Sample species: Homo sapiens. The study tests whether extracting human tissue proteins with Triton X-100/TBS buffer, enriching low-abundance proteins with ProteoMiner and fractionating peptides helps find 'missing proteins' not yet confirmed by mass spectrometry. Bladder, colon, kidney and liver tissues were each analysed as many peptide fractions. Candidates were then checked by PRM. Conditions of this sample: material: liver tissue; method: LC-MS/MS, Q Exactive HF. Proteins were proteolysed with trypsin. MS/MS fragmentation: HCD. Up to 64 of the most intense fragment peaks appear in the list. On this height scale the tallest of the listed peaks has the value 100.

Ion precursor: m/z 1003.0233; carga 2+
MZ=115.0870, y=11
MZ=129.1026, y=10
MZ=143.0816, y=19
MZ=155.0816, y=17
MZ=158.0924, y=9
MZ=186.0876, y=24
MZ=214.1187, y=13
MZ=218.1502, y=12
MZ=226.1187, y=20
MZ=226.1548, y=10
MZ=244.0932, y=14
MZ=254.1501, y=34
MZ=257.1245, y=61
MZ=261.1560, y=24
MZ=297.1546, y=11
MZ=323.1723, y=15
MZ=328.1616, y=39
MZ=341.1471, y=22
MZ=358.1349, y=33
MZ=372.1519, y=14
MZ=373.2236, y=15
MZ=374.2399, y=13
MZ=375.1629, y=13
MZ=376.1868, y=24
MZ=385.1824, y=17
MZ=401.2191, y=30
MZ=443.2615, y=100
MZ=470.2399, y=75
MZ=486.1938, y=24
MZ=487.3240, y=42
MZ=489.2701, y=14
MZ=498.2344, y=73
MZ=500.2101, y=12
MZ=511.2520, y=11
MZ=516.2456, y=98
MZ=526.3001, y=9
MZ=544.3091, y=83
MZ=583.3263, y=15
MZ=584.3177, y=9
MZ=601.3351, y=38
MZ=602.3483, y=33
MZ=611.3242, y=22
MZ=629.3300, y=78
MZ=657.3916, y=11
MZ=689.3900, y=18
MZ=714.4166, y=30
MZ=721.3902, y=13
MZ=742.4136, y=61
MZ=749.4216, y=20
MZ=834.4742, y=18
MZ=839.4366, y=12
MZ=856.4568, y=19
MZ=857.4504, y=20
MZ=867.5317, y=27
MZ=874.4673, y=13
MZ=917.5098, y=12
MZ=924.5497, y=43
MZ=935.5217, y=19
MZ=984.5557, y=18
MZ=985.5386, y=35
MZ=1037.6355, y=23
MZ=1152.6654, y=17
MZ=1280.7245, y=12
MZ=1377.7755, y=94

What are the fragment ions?
115.09 a1+ | 129.10 y1-H2O+ | 143.08 b1+ | 218.15 y2+ | 226.12 internal PGA | 244.09 internal AGD | 257.12 b2+ | 297.15 internal PQA | 328.16 b3+ | 341.15 internal DQP | 358.13 internal NAGD | 372.15 internal AGDQ | 385.18 b4+ | 443.26 y4+ | 500.21 b5+ | 511.25 internal PGADLG | 526.30 y5-H2O+ | 544.31 y5+ | 657.39 y6+ | 689.39 y14++ | 839.44 y17++ | 867.53 y8+ | 924.55 y9+ | 1037.64 y10+ | 1152.67 y11+ | 1280.72 y13+ | 1377.78 y14+

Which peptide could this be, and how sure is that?
[+43.0058]-VNAGDQPGADLGPLITPQAK (prob. 99%)

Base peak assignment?
The peak at m/z 443.2615 belongs to y4+, i.e. the last 4 residues (PQAK), charge 1+.

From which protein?
Methylmalonate-semialdehyde/malonate-semialdehyde dehydrogenase [acylating], mitochondrial (ALDH6A1, Q02252), residues 345 to 364.